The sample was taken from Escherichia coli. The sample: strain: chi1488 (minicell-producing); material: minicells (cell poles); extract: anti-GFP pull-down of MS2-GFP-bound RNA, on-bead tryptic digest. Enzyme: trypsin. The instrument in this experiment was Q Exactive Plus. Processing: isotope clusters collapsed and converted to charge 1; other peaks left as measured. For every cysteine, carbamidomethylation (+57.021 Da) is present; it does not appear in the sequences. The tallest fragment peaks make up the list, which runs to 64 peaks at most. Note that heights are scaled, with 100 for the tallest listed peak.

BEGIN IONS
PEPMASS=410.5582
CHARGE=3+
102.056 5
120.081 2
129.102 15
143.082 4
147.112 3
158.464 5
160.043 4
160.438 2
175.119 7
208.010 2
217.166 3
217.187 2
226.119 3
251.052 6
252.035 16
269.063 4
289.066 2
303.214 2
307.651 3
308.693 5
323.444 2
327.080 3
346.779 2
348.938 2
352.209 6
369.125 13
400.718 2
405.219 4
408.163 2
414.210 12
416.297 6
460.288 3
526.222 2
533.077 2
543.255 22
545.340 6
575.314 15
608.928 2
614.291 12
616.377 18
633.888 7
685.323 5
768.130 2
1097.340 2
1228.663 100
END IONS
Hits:
1. REQEAAELKR 0.99
Explained intensity: 31%
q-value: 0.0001
From protein: Translation initiation factor IF-2 (infB, P0A706)
Position in protein: 176-185
Observed mass: 1228.653 Da
Peaks accounted for: 175.119 [y1], 303.214 [y2], 416.297 [y3], 545.340 [y4], 616.377 [y5], 308.693 [y5++], 414.210 [b3], 543.255 [b4], 614.291 [b5], 307.651 [b5++], 685.323 [b6], 526.222 [b4-NH3], 102.056 [imm. E]